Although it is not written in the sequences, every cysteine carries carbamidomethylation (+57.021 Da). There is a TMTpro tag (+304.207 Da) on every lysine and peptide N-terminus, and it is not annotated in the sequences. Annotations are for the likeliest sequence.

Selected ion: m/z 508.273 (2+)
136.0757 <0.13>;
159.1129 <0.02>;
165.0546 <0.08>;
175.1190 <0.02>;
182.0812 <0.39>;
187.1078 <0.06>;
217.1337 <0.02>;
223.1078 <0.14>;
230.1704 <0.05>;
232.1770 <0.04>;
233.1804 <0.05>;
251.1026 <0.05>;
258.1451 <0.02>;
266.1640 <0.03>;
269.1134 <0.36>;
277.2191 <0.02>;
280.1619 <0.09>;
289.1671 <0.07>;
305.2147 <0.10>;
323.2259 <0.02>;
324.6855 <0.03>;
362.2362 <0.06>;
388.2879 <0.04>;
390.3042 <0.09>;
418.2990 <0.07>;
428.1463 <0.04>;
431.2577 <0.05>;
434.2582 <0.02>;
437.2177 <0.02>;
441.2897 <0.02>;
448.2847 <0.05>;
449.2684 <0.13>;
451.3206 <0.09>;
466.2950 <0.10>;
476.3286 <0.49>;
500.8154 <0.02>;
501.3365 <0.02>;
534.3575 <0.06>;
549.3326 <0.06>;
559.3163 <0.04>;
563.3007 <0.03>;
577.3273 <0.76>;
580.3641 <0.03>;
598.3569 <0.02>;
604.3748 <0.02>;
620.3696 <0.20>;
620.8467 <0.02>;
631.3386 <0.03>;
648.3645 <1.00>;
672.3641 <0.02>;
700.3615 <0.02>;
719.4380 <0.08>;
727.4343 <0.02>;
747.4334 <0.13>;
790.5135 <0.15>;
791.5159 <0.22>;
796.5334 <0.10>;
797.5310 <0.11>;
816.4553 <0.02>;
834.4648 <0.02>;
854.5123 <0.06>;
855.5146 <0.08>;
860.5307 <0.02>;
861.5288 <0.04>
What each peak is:
m/z 182.0812: y(1) +Y
m/z 269.1134: y(2) +S
m/z 362.2362: b(1) +G
m/z 449.2684: b(2) +S
m/z 577.3273: b(3) +Q
m/z 648.3645: b(4) +A
m/z 747.4334: b(5) +V
m/z 834.4648: b(6) +S
m/z 251.1026: y(2)-18
m/z 431.2577: b(2)-18
m/z 559.3163: b(3)-18
m/z 631.3386: b(4)-17
m/z 816.4553: b(6)-18
m/z 549.3326: a(3)
m/z 620.3696: a(4)
m/z 719.4380: a(5)
m/z 159.1129: VS-28 internal
m/z 187.1078: VS internal
m/z 258.1451: AVS internal
m/z 136.0757: immonium Y
m/z 305.2147: intact tag
Proposed peptide: GSQAVSY
Confidence: firm, 99%
PTMs: only the fixed ones; Elemental formula: C38[13C]7H71N9[15N]2O15; Theoretical neutral mass: 1014.5307 Da; Share of listed intensity explained: 58%; Backbone bonds with an ion: 6 of 6; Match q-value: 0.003; Protein match: Mucin-2 (Fcgbp, E9Q9C6); Taxon: Mus musculus

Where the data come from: Sampled organism(s): Mus musculus. The sample: strain: 3T3-L1; material: preadipocytes; method: TMTpro labelling, no fractionation. For digestion, trypsin was used. Fragmentation method: HCD.